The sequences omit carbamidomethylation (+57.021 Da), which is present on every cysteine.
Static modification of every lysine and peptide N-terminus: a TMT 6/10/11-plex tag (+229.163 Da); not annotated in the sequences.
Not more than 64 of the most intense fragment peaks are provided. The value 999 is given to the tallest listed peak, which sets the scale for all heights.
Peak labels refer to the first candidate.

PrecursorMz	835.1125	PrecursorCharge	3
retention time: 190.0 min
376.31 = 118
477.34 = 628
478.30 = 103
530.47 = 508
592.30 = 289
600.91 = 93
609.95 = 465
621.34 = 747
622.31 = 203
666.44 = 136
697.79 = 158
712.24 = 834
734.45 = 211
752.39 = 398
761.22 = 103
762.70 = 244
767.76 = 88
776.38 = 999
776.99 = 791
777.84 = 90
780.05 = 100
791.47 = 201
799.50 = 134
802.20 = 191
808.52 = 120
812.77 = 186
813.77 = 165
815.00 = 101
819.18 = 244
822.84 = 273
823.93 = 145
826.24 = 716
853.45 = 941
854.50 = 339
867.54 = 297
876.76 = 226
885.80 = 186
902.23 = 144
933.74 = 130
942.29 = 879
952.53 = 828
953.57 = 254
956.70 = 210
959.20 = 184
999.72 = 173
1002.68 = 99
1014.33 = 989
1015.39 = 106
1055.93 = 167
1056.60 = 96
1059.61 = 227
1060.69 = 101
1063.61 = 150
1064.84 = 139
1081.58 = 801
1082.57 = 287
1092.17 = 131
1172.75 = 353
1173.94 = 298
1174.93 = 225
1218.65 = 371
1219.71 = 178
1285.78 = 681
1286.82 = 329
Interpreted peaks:
mz,ion
376.31,y1 +K
477.34,y2 +T
592.30,y3 +D
752.39,y4 +C
853.45,y5 +T
952.53,y6 +V
1081.58,y7 +E
1218.65,y8 +H
609.95,y8^2
666.44,y9^2 +L
808.52,y12^2 +NGL
885.80,y14^2 +GP
942.29,y15^2 +I
999.72,y16^2 +D
621.34,b3 +YID
734.45,b4 +I
791.47,b5 +G
1002.68,b7 +PN
1059.61,b8 +G
1172.75,b9 +L
1285.78,b10 +L
712.24,b11^2 +H
776.38,b12^2 +E
826.24,b13^2 +V
956.70,b15^2 +TC
1014.33,b16^2 +D
867.54,b14-H2O^2
876.76,b14^2 or y14-H2O^2
622.31,b3 iso1
854.50,y5 iso1
953.57,y6 iso1
1060.69,b8 iso1
1082.57,y7 iso1
1173.94,b9 iso1
1219.71,y8 iso1
1286.82,b10 iso1
Best candidate: YIDIGPNGLLHEVTCDTK
ID confidence: 99%
Modified residues: only the fixed ones
Formula: C105[13C]8H181N25[15N]2O34S
Calculated monoisotopic mass: 2502.3194 Da
Mass error: -1.5 ppm
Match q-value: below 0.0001
Protein: Cytochrome P450 2C13, male-specific (Cyp2c13, P20814)
Species: Rattus norvegicus
Order taken from the database: Y1-I2

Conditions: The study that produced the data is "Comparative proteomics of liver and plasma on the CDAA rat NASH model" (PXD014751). The sample comes from Rattus norvegicus. Recorded for this sample: strain: Han Wistar (RjHan:WI); time: 12 weeks on diet; diet: CDAA and CSAA animals mixed in one TMT plex. Protein digestion was performed with trypsin. MS instrument: Orbitrap Fusion Lumos | fragmentation: CID. MS2 resolution: low (0.5 m/z tolerance).